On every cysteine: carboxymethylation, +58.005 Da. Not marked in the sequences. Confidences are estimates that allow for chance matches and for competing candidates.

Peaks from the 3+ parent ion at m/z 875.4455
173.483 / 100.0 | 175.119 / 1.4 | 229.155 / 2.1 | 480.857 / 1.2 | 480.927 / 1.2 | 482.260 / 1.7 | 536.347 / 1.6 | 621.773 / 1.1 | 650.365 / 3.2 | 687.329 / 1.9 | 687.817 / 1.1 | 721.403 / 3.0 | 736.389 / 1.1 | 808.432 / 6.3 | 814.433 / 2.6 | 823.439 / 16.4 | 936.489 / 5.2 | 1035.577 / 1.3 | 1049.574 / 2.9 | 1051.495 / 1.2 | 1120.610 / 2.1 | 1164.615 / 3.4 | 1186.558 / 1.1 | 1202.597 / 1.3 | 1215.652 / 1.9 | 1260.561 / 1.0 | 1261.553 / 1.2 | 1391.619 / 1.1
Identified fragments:
175.119	y1
650.365	y5
721.403	y6
808.432	y7
936.489	y8
1049.574	y9
1120.610	y10
Best match: GPSITIDTACSSSLLALQSAYQAIR
Assignment confidence: 0.90
Calculated mass: 2623.3163 Da; Share of listed intensity explained: 14%; Backbone bonds with an ion: 7 of 24; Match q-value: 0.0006

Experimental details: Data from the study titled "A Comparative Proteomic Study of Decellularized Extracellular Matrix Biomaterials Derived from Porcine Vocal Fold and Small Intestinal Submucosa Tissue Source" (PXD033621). organism=Sus scrofa. Experimental condition: material: vocal fold; treatment: decellularized. The sample was digested using trypsin. Instrument: Orbitrap Fusion.